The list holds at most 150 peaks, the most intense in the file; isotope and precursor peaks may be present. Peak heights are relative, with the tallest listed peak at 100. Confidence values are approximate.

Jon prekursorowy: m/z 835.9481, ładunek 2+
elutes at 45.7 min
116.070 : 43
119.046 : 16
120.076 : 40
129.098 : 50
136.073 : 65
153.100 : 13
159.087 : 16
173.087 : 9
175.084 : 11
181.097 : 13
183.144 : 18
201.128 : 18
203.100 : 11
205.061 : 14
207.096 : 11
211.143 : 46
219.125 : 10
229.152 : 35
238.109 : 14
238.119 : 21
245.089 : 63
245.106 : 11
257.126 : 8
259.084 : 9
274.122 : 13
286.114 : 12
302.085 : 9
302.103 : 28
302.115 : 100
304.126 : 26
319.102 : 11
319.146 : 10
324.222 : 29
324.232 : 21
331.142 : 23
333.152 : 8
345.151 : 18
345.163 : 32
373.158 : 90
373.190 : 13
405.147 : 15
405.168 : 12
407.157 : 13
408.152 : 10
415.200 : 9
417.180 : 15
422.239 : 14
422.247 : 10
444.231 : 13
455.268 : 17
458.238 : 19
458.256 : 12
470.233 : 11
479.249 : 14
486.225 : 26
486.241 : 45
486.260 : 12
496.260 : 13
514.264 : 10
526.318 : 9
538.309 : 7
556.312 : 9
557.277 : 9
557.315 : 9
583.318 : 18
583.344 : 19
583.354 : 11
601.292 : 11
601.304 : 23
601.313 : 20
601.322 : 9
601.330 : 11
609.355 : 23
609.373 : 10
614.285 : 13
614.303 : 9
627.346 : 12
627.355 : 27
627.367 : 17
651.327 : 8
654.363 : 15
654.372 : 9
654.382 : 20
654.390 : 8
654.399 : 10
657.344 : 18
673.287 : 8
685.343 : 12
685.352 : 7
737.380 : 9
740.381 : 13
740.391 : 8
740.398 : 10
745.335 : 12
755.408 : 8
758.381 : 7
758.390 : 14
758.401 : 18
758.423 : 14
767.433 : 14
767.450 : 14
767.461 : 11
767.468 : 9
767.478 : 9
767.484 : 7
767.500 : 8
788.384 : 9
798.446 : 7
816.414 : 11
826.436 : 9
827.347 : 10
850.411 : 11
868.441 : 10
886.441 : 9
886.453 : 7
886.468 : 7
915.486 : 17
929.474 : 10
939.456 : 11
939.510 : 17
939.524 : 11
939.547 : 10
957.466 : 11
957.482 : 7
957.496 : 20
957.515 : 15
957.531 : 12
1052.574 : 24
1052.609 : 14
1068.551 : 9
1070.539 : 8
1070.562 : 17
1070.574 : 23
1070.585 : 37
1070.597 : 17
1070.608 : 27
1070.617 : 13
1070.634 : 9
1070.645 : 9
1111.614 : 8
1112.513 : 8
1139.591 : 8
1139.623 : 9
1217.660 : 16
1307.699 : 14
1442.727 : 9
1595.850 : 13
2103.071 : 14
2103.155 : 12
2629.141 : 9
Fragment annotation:
y_1 +P: 116.07
y_2 +L: 229.15
y_6: 601.30
b_3 +MAT: 304.13
b_5 +PL: 514.26
b_6 +L: 627.36
b_7 +M: 758.39
b_8 +Q: 886.45
b_9 +A: 957.50
b_10 +L: 1070.57
b_14: 1442.73
y_2-H2O: 211.14
b_3-H2O: 286.11
b_5-H2O: 496.26
b_6-H2O: 609.36
b_7-H2O: 740.38
b_8-H2O: 868.44
b_9-H2O: 939.46
b_10-H2O: 1052.57
a_2: 175.08
Potential peptides:
* MATPLLMQALPM[+15.9949]GALP: confident, 98%
Mods: oxidation on M12
Molecular formula: C74H127N17O20S3
Precursor mass error: +12.6 ppm
Share of listed intensity explained: 16%
Bond coverage: 9 of 15
Source protein: HLA class II histocompatibility antigen gamma chain (CD74, P04233)
Position in protein: 109-124
Observed mass: 1669.882 Da

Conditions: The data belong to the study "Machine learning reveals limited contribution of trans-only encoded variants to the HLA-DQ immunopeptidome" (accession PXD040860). Species: Homo sapiens. Experimental condition: run type: fraction series; strain: IHW09093; material: HLA-homozygous B lymphoblastoid cells; medium: RPMI with 15% fetal bovine serum and sodium pyruvate; extract: HLA-DQ-bound peptides (SPVL3 antibody affinity eluate); fraction: RP-HPLC fraction 29. Protease treatment was omitted before the peptides were measured. Instrument: TripleTOF 5600.